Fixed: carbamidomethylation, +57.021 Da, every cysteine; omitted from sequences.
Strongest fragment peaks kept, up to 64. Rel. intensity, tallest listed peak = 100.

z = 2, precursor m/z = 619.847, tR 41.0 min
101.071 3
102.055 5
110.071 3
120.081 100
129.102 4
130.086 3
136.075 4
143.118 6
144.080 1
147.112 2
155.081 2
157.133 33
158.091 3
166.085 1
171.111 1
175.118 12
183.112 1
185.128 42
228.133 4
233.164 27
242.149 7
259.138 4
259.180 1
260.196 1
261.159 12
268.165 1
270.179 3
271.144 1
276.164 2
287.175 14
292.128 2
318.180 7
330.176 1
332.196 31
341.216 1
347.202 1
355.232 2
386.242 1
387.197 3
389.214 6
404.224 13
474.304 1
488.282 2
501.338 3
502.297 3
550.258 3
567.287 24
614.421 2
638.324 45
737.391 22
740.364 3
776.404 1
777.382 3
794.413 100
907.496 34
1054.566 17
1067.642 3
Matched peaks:
120.081: imm F
136.075: imm Y
143.118: int(LG-CO)
157.133: a2
158.091: y1-NH3
171.111: int(LG)
175.118: y1
185.128: b2
228.133: int(GVA)
233.164: int(LF-CO)
259.138: y2-NH3
261.159: int(LF)
270.179: int(LGV)
276.164: y2
292.128: int(AYG)
318.180: int(FLG)
330.176: y3-NH3
332.196: b3
341.216: int(LGVA)
347.202: y3
387.197: y4-NH3
404.224: y4
474.304: a5
502.297: b5
550.258: y5-NH3
567.287: y5
638.324: y6
737.391: y7
776.404: y8-H2O
777.382: y8-NH3
794.413: y8
907.496: y9
1054.566: y10
Peptide: ALFLGVAYGATR
P(correct): 99%
Alternatives: none
Modifications: none
Calculated mass: 1237.6819 Da
Backbone bonds with an ion: 10 of 11
Taxon: Homo sapiens
Precursor neutral mass: 1237.679 Da

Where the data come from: Taxon: Homo sapiens. Conditions of this sample: run type: fraction series; strain: HCCLM3; material: cells; health: hepatocellular carcinoma; method: Q Exactive, data-dependent LC-MS/MS. Fragmented using HCD.